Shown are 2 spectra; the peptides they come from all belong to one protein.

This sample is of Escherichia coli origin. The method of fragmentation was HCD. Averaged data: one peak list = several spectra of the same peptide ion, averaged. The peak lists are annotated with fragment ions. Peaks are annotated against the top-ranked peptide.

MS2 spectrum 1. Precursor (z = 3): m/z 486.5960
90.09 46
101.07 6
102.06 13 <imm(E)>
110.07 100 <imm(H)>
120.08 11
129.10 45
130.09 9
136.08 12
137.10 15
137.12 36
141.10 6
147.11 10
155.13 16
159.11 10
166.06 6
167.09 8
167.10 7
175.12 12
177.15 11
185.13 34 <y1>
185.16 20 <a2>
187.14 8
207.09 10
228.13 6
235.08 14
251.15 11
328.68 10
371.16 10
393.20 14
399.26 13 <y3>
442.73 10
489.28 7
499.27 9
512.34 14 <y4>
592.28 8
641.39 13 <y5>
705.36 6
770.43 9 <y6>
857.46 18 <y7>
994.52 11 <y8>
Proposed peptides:
#1 VLHNHSEELTLR[+10.0083] 99%

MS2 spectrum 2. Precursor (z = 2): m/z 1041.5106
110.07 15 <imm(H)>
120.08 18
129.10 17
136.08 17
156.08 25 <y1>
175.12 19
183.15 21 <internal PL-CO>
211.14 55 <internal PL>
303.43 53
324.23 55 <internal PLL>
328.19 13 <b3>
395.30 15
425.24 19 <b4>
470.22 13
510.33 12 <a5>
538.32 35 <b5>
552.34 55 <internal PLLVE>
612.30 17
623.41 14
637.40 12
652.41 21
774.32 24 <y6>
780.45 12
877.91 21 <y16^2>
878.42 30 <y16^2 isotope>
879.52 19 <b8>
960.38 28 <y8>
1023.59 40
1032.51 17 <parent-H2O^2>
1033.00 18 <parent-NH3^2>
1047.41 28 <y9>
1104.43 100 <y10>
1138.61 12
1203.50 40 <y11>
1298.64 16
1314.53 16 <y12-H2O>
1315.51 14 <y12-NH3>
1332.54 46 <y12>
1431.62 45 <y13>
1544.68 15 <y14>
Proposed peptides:
#1 LDVPLLVEVGSGENW[+3.9949]DQAH 99%

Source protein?
DNA polymerase I (polA, P00582).

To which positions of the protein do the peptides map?
VLHNHSEELTLR (551-562), LDVPLLVEVGSGENWDQAH (910-928).

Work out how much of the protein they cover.
Together they cover 31 out of 928 residues (3%).